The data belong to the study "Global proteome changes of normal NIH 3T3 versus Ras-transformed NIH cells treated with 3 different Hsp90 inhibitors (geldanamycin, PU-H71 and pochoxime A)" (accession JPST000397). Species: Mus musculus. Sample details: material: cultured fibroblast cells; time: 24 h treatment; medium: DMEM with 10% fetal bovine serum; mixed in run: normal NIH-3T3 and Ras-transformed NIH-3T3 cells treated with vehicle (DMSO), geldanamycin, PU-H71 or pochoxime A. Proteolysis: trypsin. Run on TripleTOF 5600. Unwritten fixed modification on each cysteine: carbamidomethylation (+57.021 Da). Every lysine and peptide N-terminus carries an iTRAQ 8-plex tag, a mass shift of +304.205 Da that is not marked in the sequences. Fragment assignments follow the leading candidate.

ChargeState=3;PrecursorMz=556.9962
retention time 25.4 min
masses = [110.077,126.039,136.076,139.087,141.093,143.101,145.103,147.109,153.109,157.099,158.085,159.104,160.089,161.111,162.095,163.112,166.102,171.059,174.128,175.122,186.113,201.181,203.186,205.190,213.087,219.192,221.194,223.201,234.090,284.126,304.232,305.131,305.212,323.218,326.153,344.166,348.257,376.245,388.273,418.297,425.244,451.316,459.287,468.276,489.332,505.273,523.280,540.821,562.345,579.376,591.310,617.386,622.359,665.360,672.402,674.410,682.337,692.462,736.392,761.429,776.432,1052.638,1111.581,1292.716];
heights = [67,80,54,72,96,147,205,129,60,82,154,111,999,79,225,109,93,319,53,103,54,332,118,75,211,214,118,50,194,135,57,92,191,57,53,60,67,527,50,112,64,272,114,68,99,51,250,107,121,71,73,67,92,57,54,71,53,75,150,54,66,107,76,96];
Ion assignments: y1 = 451.316; y2 = 579.376; y3 = 692.462; b1 = 376.245; b2 = 523.280; b3 = 622.359; b4 = 736.392; y2-NH3 = 562.345; b2-CH4SO = 459.287; b2-H2O = 505.273; a1 = 348.257; tag ion = 305.212
Rank 1: AM(ox)VNLQIQK 99%
Chemical formula: C59[13C]14H129N19[15N]2O20S; Precursor error: -11.1 ppm; Share of listed intensity explained: 24%; Backbone bonds with an ion: 7 of 8; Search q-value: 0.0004; From protein: CDGSH iron-sulfur domain-containing protein 1 (Cisd1, Q91WS0); Taxon: Mus musculus; Precursor neutral mass: 1667.967 Da